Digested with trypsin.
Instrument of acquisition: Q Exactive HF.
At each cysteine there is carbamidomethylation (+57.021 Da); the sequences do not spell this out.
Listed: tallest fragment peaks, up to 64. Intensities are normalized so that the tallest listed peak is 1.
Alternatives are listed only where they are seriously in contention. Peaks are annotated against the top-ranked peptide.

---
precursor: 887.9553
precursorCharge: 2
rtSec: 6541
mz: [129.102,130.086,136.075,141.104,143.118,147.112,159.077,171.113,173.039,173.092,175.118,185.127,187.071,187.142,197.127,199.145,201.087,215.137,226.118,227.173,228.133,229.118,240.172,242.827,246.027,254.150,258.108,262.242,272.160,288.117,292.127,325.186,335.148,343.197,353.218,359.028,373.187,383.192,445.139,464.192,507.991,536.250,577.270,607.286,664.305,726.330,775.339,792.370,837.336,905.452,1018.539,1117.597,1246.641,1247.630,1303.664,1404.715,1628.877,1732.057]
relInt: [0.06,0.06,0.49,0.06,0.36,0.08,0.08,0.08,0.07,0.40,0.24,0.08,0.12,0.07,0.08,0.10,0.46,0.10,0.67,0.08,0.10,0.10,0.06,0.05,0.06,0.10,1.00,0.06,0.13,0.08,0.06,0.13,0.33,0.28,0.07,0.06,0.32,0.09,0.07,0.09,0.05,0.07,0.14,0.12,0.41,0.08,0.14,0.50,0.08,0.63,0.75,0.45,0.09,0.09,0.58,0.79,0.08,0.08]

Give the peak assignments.
143.118 [int GI-CO] | 159.077 [int TG] | 171.113 [int GI] | 173.092 [a2] | 175.118 [y1] | 187.071 [int EG] | 187.142 [int IT-CO] | 197.127 [int IT-H2O] | 201.087 [b2] | 215.137 [int IT] | 227.173 [int LL] | 229.118 [int EV] | 254.150 [int GIT-H2O] | 258.108 [b3] | 272.160 [int GIT] | 288.117 [int TGE] | 335.148 [y2] | 464.192 [y3] | 577.270 [y4] | 664.305 [y5] | 775.339 [y6-NH3] | 792.370 [y6] | 905.452 [y7] | 1018.539 [y8] | 1117.597 [y9] | 1246.641 [y10] | 1247.630 [y10 isotope] | 1303.664 [y11] | 1404.715 [y12]

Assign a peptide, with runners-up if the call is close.
AEGITGEVLLQSLECR (near certain, 99%)